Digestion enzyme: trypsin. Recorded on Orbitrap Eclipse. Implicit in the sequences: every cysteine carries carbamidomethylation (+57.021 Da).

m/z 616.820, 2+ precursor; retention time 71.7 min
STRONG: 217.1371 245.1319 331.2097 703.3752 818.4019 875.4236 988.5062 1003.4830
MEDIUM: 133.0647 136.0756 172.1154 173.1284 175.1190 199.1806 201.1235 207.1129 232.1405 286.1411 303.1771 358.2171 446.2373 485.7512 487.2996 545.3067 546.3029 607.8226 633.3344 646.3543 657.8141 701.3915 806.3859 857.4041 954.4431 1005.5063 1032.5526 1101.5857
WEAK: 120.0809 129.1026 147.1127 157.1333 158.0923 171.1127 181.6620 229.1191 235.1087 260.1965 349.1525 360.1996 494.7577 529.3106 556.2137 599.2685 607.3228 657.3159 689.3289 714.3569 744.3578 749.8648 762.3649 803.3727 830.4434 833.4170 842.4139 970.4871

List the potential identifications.
- MLLGDGTVDGVR (confident, 99%)

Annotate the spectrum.
| m/z | ion |
|---|---|
| 175.1190 | y1 |
| 331.2097 | y3 |
| 446.2373 | y4 |
| 545.3067 | y5 |
| 646.3543 | y6 |
| 703.3752 | y7 |
| 818.4019 | y8 |
| 875.4236 | y9 |
| 988.5062 | y10 |
| 494.7577 | y10 2+ |
| 1101.5857 | y11 |
| 245.1319 | b2 |
| 358.2171 | b3 |
| 158.0923 | y1-NH3 |
| 485.7512 | y10-H2O 2+ |
| 217.1371 | a2 |
| 171.1127 | int LG |
| 173.1284 | int TV-CO |
| 201.1235 | int TV |
| 286.1411 | int LGD |

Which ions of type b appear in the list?
b2 and b3.

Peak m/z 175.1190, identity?
Ion: y1. m/z: 175.1190. Corresponds to the last residue (R), charge 1+.